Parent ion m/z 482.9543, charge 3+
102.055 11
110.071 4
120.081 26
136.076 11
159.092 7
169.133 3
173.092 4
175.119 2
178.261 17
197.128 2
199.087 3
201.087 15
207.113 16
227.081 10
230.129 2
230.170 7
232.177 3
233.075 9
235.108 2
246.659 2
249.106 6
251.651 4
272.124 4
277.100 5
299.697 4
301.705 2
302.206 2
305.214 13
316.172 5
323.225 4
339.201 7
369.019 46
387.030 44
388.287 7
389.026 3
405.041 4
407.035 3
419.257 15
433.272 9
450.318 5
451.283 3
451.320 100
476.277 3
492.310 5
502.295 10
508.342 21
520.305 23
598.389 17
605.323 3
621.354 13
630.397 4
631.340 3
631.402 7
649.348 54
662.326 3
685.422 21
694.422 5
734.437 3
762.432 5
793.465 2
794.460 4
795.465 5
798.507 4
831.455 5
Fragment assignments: 451.320 y1 +K(+304.21), 598.389 y2 +F, 299.697 y2(2+), 685.422 y3 +S, 798.507 y4 +I, 419.257 b1 +(+304.21)-N, 520.305 b2 +T, 649.348 b3 +E, 762.432 b4 +I, 502.295 b2-H2O, 631.340 b3-H2O, 831.455 b5-H2O, 492.310 a2, 621.354 a3, 734.437 a4, 207.113 internal SF-CO, 235.108 internal SF, 102.055 imm. E, 120.081 imm. F, 305.214 whole tag
Assignment: (+304.21)-NTEISFK(+304.21), probability 0.99
Mods: a TMTpro tag on the N-terminus and a TMTpro tag on K7; Formula: C53[13C]14H109N11[15N]4O19; Theoretical neutral mass: 1445.8375 Da; Precursor error: +2.4 ppm; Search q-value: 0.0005; Order not shown by the fragments: none

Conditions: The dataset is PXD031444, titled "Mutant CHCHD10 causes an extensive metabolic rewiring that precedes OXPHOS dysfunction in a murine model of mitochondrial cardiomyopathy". The sample under study is from Mus musculus. Sample details: material: heart. The sample was digested using trypsin. The instrument was Orbitrap Fusion Lumos, and the fragmentation method was HCD.